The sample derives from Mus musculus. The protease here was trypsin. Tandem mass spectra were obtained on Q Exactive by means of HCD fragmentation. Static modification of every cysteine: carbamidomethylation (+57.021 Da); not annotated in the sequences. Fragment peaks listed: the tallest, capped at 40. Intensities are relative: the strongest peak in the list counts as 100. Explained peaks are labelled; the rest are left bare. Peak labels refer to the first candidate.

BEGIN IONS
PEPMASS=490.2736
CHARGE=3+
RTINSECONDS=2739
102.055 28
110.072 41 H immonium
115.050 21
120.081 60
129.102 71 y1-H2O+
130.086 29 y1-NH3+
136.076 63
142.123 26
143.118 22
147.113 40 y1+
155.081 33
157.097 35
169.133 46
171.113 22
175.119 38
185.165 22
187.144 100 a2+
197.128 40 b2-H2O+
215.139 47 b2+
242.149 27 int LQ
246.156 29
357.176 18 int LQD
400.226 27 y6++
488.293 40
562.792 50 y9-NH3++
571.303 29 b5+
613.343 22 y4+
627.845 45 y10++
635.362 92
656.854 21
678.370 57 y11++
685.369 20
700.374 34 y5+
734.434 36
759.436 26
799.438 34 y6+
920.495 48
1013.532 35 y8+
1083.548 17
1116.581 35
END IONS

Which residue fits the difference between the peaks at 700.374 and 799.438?
Taking the difference yields 99.064, in agreement with valine (V), residue mass 99.068.

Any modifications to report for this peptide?
Yes, the following: a diglycine remnant of ubiquitin on K11.

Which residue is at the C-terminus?
Lysine (K)

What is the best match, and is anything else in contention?
ITLQDVVSHSK(+114.04)K
Conf.: firm
Lower-ranked matches: -

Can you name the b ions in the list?
b2 and b5.

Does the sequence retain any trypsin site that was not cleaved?
Missed cleavages: none.